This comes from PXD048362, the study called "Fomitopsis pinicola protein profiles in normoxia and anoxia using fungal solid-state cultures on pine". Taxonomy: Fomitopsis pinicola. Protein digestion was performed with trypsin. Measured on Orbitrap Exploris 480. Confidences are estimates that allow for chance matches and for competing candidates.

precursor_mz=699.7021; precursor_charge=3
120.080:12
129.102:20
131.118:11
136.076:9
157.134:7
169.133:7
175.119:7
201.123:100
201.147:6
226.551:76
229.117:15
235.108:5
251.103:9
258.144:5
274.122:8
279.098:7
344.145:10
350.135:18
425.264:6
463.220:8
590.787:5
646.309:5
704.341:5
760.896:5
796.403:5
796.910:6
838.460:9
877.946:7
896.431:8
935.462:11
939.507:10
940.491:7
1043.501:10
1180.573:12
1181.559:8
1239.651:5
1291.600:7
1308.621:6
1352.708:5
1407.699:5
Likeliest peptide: LC[+57.0215]PVFQLSNVTGAGLDHLR [high, 90%]
Modifications: carbamidomethylation on C2 | Calculated monoisotopic mass: 2096.0837 Da | Error: +0.4 ppm | Bonds covered: 6 of 18 | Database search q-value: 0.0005 | Residues the ladder does not order: L1-C2, P3-L7, S8-V10, G12-D16, H17-L18
Fragment assignments:
175.119: y1
425.264: y3
838.460: y8
939.507: y9
1239.651: y12
274.122: b2
120.080: immonium F
Probable co-eluting peptide: DIDYALVQHFSEEFKEK [z=3] - b2 229.117, b3 344.145, y9 1180.573, y10 1308.621, y11 1407.699